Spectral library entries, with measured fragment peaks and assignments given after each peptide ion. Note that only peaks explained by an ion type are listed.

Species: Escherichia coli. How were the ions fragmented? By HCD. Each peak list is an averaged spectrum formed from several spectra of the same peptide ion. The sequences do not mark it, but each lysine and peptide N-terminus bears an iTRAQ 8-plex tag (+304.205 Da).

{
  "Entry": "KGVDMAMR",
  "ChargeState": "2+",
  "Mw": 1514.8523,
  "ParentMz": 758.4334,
  "peaks": {"104.054": [76, "imm M"],"157.109": [34, "y1-H2O"],"158.093": [107, "y1-NH3"],"175.120": [766, "y1"],"289.132": [46, "y2-NH3"],"305.210": [205, "intact tag"],"306.159": [40, "y2"],"377.198": [41, "y3"],"504.816": [221, "b4++"],"508.239": [1000, "y4"],"570.335": [109, "b5++"],"605.847": [103, "b6++"],"606.357": [36, "b6++ isotope"],"623.261": [120, "y5"],"737.511": [176, "b1"],"749.422": [98, "precursor-H2O++"],"749.926": [162, "precursor-NH3++"],"779.354": [356, "y7"],"1008.620": [303, "b4"],"1009.610": [121, "b4 isotope"]}
}
Probability correct: 99%

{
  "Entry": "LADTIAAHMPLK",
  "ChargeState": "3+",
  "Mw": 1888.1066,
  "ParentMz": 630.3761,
  "peaks": {"104.054": [28, "imm M"],"110.073": [1000, "imm H"],"181.110": [36, "int. AH-CO"],"183.151": [40, "int. PL-CO"],"209.105": [35, "int. AH"],"211.146": [17, "int. PL"],"241.114": [16, "int. HM-CO"],"269.109": [40, "int. HM"],"280.142": [21, "int. AAH"],"305.212": [62, "intact tag"],"331.232": [24, "y3++"],"340.146": [15, "int. AHM"],"390.304": [14, "a1"],"418.297": [99, "b1"],"451.319": [207, "y1"],"489.335": [38, "b2"],"549.320": [47, "b8++"],"564.405": [49, "y2"],"604.364": [93, "b3"],"661.460": [262, "y3"],"687.401": [43, "b4-H2O"],"790.505": [16, "a5"],"792.502": [48, "y4"],"800.485": [19, "b5-H2O"],"818.498": [91, "b5"],"889.535": [156, "b6"],"932.578": [10, "a7"],"960.573": [224, "b7"],"1097.626": [12, "b8"]}
}
Probability correct: 99%

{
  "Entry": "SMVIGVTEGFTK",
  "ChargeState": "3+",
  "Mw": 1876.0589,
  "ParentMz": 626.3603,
  "peaks": {"102.056": [245, "imm E"],"104.054": [67, "imm M"],"240.135": [217, "int. GVT-H2O"],"258.146": [117, "int. GVT"],"270.110": [42, "int. TEG-H2O"],"288.120": [139, "int. TEG"],"305.211": [287, "intact tag"],"306.147": [73, "int. GFT"],"392.244": [266, "b1"],"451.318": [795, "y1"],"495.292": [104, "a2"],"523.284": [612, "b2"],"552.368": [575, "y2"],"594.359": [223, "a3"],"622.354": [1000, "b3"],"699.436": [145, "y3"],"735.439": [341, "b4"],"756.458": [373, "y4"],"792.461": [763, "b5"],"863.546": [74, "a6"],"885.501": [115, "y5"],"891.529": [193, "b6"],"986.553": [100, "y6"],"1178.636": [106, "b9"]}
}
Probability correct: 99%